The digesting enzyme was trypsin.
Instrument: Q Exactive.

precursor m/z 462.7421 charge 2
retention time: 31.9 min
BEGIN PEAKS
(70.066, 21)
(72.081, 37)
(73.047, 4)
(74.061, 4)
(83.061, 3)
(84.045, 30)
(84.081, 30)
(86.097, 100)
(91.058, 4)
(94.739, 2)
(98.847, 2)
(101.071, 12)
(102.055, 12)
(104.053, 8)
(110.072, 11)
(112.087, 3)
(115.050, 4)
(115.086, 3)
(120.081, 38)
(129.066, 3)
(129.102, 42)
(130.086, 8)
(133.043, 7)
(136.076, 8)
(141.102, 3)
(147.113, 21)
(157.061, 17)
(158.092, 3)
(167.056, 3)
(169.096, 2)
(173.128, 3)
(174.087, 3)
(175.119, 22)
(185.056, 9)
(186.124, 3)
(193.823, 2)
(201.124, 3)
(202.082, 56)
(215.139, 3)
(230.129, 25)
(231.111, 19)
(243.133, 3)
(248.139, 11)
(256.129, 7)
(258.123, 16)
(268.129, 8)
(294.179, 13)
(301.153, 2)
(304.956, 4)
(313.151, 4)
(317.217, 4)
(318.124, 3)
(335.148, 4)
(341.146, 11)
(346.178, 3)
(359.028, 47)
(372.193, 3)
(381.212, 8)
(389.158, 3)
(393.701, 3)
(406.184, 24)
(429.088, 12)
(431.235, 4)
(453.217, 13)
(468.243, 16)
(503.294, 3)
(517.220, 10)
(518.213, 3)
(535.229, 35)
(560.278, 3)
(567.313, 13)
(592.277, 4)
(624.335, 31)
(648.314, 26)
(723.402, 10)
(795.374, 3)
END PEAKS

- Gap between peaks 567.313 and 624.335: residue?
  Peak-to-peak difference 57.022; matches glycine (G), residue mass 57.021.

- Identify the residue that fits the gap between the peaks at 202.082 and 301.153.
  The observed gap, 99.071, agrees with the residue mass of valine (V), 99.068.

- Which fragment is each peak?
  b2 = 202.082, y1-H2O = 129.102, imm F = 120.081, imm V = 72.081, y6 = 624.335, imm K-NH3 = 84.081, y1 = 147.113, y4 = 468.243, y5 = 567.313, y2 = 294.179, b4-NH3 = 341.146, y7 = 723.402, b2-NH3 = 185.056, y3 = 381.212, y1-NH3 = 130.086, a2 = 174.087, b3 = 301.153

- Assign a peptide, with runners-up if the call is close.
  SNVGVSSFK
Reliability: high

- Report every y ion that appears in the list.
  y1, y2, y3, y4, y5, y6 and y7.

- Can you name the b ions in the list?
  b2 and b3.